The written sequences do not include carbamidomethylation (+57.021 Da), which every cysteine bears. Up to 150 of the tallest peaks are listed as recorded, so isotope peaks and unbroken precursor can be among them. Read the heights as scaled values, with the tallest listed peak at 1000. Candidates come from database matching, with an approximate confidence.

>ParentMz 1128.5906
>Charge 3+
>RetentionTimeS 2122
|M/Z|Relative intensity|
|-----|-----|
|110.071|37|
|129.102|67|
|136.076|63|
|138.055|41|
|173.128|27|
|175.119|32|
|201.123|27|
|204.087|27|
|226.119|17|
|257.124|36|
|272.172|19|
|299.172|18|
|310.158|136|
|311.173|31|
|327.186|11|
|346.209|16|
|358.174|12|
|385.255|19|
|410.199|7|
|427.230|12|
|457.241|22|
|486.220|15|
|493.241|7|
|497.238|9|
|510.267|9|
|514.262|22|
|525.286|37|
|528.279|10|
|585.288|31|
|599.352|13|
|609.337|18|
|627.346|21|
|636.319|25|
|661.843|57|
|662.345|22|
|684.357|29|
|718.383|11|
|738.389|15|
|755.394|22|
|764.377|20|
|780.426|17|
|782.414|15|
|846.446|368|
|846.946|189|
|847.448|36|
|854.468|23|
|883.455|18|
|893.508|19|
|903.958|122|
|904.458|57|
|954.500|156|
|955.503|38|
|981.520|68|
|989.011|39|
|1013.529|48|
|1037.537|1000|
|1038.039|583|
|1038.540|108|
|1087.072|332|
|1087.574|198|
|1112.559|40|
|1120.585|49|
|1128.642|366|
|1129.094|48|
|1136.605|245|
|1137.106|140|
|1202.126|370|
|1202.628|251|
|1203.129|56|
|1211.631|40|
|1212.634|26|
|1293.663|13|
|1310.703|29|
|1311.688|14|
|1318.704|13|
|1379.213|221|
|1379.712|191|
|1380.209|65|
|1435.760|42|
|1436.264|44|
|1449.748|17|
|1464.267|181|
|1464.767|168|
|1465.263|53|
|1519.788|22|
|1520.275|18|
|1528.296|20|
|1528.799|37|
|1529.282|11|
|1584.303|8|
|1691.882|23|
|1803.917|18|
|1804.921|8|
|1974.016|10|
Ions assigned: 175.12 (y1 +R); 272.17 (y2 +P); 385.26 (y3 +L); 954.50 (y8); 661.84 (y11(2+) +PRD); 1435.76 (y12 +I); 718.38 (y12(2+)); 782.41 (y13(2+) +Q); 1691.88 (y15 +GA); 846.45 (y15(2+)); 903.96 (y16(2+) +D); 989.01 (y18(2+) +GL); 1037.54 (y19(2+) +P); 1087.07 (y20(2+) +V); 1136.61 (y21(2+) +V); 1202.13 (y22(2+) +M); 1379.21 (y23(2+) +K(bio)); 1464.27 (y25(2+) +GL); 1528.30 (y26(2+) +Q); 201.12 (b2 +VT); 457.24 (b4 +QQ); 514.26 (b5 +G); 627.35 (b6 +L); 981.52 (b7 +K(bio)); 1112.56 (b8 +M); 1211.63 (b9 +V); 1310.70 (b10 +V); 1519.79 (y26-17(2+)); 311.17 (b3-18); 497.24 (b5-17); 609.34 (b6-18); 1293.66 (b10-17); 780.43 (b13-18(2+)); 1803.92 (b16-17); 173.13 (a2); 599.35 (a6); 257.12 (int QQ); 299.17 (int QGL); 358.17 (int TQQ); 427.23 (int QQGL); 486.22 (int K(bio)M); 525.29 (int GLK(bio)); 585.29 (int K(bio)MV); 684.36 (int K(bio)MVV); 662.35 (y11(2+) iso1); 846.95 (y15(2+) iso1); 847.45 (y15(2+) iso2); 904.46 (y16(2+) iso1); 955.50 (y8 iso1); 1038.04 (y19(2+) iso1); 1038.54 (y19(2+) iso2); 1087.57 (y20(2+) iso1); 1137.11 (y21(2+) iso1); 1202.63 (y22(2+) iso1); 1203.13 (y22(2+) iso2); 1212.63 (b9 iso1); 1379.71 (y23(2+) iso1); 1380.21 (y23(2+) iso2); 1464.77 (y25(2+) iso1); 1465.26 (y25(2+) iso2); 1528.80 (y26(2+) iso1); 1804.92 (b16-17 iso1)
Potential peptides: {"VTQQGLK(bio)MVVPGLDGAQIPRDPSQQELPR": "90%"}
Modifications: biotinylation on K7
Calculated mass: 3382.7490 Da
Precursor mass error: +0.3 ppm
Share of listed intensity explained: 83%
Cleavages seen: 19 of 28
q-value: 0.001
Species: Homo sapiens

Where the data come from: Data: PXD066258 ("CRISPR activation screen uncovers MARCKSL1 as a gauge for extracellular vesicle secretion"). Material from Homo sapiens was analysed. The digest was prepared with trypsin. Peptide fragmentation: HCD.